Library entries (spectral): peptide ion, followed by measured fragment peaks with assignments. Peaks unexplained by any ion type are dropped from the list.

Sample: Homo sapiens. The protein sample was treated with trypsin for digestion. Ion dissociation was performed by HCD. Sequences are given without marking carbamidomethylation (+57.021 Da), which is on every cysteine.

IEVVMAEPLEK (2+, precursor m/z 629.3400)
```text
129.103(2) y1-H2O;
147.113(3) y1;
171.150(14) VV-CO internal;
199.145(9) VV internal;
201.124(5) EV-CO internal;
211.146(2) PL internal;
215.140(42) a2;
229.120(2) EV internal;
243.135(100) b2;
258.146(3) y2-H2O;
276.156(6) y2;
328.190(2) EVV internal;
330.188(2) VVM internal;
340.188(8) EPL internal;
342.204(37) b3;
441.273(6) b4;
468.283(5) y4-H2O;
486.295(59) y4;
615.339(9) y5;
686.375(29) y6;
817.416(61) y7;
916.485(47) y8;
1015.555(34) y9;
1144.600(6) y10
```
Certainty: 90%

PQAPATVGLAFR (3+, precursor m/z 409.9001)
```text
120.081(2) imm. F;
143.118(8) GL-CO internal;
158.092(3) y1-NH3;
171.112(4) GL internal;
175.119(11) y1;
226.119(15) b2;
242.149(3) GLA internal;
252.133(3) PAT-H2O internal;
270.143(1) PAT internal;
280.129(1) b3-NH3;
297.156(27) b3;
305.162(6) y2-NH3;
322.188(9) y2;
341.179(1) APAT internal;
376.197(3) b4-H2O;
393.224(35) y3;
465.246(15) b5;
506.310(18) y4;
538.295(3) a6;
546.308(2) y5-NH3;
548.283(31) b6-H2O;
563.330(100) y5;
566.293(23) b6;
662.397(12) y6;
704.371(3) b8-H2O;
722.376(3) b8
```
Certainty: 99%

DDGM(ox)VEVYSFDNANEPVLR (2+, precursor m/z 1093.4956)
```text
120.082(5) imm. F;
136.076(18) imm. Y;
158.093(5) y1-NH3;
169.135(6) PV-CO internal;
175.120(23) y1;
197.130(7) PV internal;
203.068(7) a2;
205.066(15) GM(ox) internal;
229.120(7) VE internal;
231.063(42) b2;
247.111(8) M(ox)V internal;
270.075(6) b3-H2O;
288.084(51) b3;
288.204(8) y2;
304.137(4) GM(ox)V internal;
320.093(22) DGM(ox) internal;
371.124(4) b4-CH4SO;
417.111(23) b4-H2O;
435.121(35) b4;
467.302(6) y4-NH3;
484.327(100) y4;
516.182(6) b5-H2O;
534.193(6) b5;
599.232(18) b6-CH4SO;
613.374(7) y5;
645.223(6) b6-H2O;
663.228(7) b6;
698.305(7) b7-CH4SO;
727.416(19) y6;
798.458(8) y7;
912.500(28) y8;
1027.517(8) y9;
1261.631(27) y11;
1424.688(15) y12
```
Certainty: 99%

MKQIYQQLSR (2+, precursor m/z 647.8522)
```text
136.076(9) imm. Y;
175.119(8) y1;
201.124(4) LS internal;
242.131(3) b2-H2O;
243.116(5) b2-NH3;
260.143(30) b2;
262.152(8) y2;
292.130(3) YQ internal;
370.192(6) b3-H2O;
375.237(6) y3;
388.201(34) b3;
501.290(10) b4;
503.295(11) y4;
509.278(12) y8-H2O^2;
533.271(3) QIYQ internal;
582.331(22) y9^2;
639.339(10) precursor-NH3^2;
664.349(4) b5;
777.388(4) y6-NH3;
794.417(73) y6;
907.501(66) y7;
1017.552(6) y8-H2O;
1018.532(16) y8-NH3;
1035.559(100) y8;
1163.656(5) y9
```
Certainty: 99%